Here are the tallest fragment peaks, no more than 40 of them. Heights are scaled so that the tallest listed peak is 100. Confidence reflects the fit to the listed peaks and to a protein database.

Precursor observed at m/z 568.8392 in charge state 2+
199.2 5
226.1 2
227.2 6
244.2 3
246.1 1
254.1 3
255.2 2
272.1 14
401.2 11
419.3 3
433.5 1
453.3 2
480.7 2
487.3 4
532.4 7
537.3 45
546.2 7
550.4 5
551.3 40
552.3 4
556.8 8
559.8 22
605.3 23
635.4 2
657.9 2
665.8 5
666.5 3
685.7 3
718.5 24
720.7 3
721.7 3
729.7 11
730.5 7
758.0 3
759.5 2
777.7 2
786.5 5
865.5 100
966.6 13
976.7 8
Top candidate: (cam)-LTFLPYVVK
Assignment confidence: favoured
Other possibilities: -
Fragment matches: {"865.5": "y7", "718.5": "y6", "605.3": "y5", "559.8": "precursor-H2O^2", "272.1": "b2", "966.6": "y8", "401.2": "b3-H2O", "532.4": "b4", "419.3": "b3", "244.2": "a2", "254.1": "b2-H2O", "246.1": "y2"}

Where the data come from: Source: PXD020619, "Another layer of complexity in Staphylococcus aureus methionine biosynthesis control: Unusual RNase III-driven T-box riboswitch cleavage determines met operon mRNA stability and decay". Organism: Staphylococcus aureus subsp. aureus str. Newman. Conditions of this sample: strain: Newman; material: cells; medium: chemically defined medium without methionine; treatment: methionine addition after methionine deprivation; dose: 10 mM methionine. Digestion of the proteins employed trypsin. Fragments were measured at unit resolution, so match them within 0.5 m/z.